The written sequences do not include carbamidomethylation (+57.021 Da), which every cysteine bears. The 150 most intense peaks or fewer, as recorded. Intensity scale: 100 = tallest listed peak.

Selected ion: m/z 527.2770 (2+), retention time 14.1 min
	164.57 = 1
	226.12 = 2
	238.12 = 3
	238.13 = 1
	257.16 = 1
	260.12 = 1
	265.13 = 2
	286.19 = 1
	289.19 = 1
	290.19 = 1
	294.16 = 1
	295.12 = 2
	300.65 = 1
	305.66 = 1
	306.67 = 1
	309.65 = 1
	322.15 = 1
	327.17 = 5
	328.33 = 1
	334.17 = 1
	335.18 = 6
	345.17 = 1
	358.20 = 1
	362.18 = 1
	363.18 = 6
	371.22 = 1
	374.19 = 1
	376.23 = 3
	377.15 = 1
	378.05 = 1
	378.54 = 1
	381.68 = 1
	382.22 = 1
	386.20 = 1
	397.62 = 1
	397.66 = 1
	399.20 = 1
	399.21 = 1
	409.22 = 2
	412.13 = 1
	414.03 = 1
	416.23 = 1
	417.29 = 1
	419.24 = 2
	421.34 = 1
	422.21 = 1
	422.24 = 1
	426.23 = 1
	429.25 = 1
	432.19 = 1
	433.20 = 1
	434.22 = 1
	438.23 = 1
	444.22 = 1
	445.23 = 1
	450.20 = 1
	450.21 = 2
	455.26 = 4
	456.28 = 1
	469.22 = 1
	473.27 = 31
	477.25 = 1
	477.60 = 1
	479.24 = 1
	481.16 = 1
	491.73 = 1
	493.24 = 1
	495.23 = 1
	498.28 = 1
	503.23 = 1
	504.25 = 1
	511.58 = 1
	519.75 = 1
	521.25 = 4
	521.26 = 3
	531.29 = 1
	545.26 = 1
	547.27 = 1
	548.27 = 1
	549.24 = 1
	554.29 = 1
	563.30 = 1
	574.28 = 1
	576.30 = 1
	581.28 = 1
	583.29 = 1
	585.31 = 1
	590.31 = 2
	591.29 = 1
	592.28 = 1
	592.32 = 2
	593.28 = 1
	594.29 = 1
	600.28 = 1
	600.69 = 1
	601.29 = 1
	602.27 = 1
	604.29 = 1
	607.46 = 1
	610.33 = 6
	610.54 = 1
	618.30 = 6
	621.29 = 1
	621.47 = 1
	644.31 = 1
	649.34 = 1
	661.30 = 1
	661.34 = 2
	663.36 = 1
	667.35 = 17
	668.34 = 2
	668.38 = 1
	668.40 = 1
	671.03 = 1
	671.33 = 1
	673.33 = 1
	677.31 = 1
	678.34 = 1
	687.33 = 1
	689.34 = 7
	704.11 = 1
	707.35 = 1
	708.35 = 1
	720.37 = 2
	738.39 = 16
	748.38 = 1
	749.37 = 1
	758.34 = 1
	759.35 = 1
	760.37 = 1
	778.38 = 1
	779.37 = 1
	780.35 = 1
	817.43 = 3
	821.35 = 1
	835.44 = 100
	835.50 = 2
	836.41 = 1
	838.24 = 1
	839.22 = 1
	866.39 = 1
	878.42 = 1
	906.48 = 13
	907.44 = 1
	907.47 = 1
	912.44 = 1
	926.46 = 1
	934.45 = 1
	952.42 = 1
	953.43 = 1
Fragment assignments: y3 = 289.19, y5 = 473.27, y6 = 610.33, y6++ = 305.66, y7 = 667.35, y7++ = 334.17, y8 = 738.39, y9 = 835.44, y10 = 906.48, b5 = 444.22, b6 = 581.28, b7 = 678.34, b9 = 836.41, b10 = 907.44, y5-H2O = 455.26, y6-H2O = 592.32, y7-H2O = 649.34, y8-H2O = 720.37, y9-H2O = 817.43, y9-H2O++ = 409.22, b8-H2O++ = 374.19, b10-H2O++ = 445.23, a5 = 416.23, int(PAG) = 226.12, int(HPS) = 322.15, int(PSAA) = 327.17, int(PAGH) = 363.18
ID: FAPAGHPSAAK, 99%
Modified residues: none | Cleavages seen: 10 of 10 | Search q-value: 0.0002

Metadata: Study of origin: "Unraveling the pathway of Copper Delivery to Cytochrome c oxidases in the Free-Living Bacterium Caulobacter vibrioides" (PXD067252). In terms of species, the sample is from Caulobacter vibrioides NA1000. The sample: strain: NA1000; material: whole cells. Enzyme used for proteolysis: trypsin. The mass spectrometer used for acquisition was timsTOF Pro.